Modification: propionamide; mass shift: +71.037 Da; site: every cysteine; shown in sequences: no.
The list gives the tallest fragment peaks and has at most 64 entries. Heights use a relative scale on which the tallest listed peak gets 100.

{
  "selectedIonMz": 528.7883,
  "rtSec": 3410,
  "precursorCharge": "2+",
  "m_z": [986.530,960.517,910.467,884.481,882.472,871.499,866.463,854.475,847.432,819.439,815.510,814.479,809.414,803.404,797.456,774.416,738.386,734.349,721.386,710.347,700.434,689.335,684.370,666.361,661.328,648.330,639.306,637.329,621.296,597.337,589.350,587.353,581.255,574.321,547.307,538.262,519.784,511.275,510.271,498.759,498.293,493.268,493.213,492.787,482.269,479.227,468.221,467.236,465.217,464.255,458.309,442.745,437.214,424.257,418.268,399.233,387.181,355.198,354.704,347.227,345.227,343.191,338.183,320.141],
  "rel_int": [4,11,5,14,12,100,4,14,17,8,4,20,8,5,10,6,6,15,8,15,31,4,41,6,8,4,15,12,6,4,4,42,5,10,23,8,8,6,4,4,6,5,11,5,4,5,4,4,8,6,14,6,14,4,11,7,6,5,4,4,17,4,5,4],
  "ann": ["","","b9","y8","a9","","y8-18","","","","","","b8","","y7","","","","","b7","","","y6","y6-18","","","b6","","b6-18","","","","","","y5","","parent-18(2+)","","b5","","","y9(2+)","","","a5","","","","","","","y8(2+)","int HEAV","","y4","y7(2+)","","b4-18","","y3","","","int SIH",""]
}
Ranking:
1. ATSIHEAVTK (prob. 99%)
Modified residues: none; Monoisotopic mass: 1055.5611 Da; Bonds covered: 9 of 9; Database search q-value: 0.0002; Taxon: Homo sapiens; Neutral mass: 1055.562 Da; Peptide ends: one end was not made by the enzyme; Residues whose order the peaks leave open: none

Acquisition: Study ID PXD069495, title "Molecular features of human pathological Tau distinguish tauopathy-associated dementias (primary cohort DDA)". The biological material was derived from Homo sapiens. Cleavage enzyme: trypsin. The mass spectrometer used for acquisition was timsTOF Pro.